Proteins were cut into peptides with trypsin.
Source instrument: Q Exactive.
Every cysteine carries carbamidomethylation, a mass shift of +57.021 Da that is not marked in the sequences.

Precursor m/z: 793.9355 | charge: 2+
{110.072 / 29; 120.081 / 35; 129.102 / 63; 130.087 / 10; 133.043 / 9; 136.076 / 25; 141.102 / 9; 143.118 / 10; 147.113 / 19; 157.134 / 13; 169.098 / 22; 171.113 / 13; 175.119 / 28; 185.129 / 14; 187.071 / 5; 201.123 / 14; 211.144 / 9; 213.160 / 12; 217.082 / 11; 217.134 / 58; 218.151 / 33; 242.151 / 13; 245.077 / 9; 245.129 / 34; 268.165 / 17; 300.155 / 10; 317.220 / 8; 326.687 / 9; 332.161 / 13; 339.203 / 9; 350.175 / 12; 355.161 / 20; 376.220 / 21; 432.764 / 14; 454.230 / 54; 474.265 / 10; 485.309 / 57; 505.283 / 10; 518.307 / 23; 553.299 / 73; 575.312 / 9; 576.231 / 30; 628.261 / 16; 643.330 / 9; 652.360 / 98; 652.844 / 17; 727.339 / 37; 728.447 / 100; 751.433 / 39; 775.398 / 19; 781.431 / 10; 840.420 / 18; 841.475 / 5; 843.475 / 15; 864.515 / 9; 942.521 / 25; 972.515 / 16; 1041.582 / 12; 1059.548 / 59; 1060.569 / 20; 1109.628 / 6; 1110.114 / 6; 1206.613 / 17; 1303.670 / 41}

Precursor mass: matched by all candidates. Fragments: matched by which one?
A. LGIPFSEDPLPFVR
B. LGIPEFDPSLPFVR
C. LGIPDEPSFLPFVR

A fits best.

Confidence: 99%
Peak labels: imm(F) at 120.08; a2 at 143.12; b2 at 171.11; y1 at 175.12; int. GIP at 268.17; int. PFS at 332.16; y4 at 518.31; int. PFSED at 576.23; y11-H2O++ at 643.33; y6 at 728.45; y7 at 843.48; y8 at 972.52; y9 at 1059.55; y10 at 1206.61; y11 at 1303.67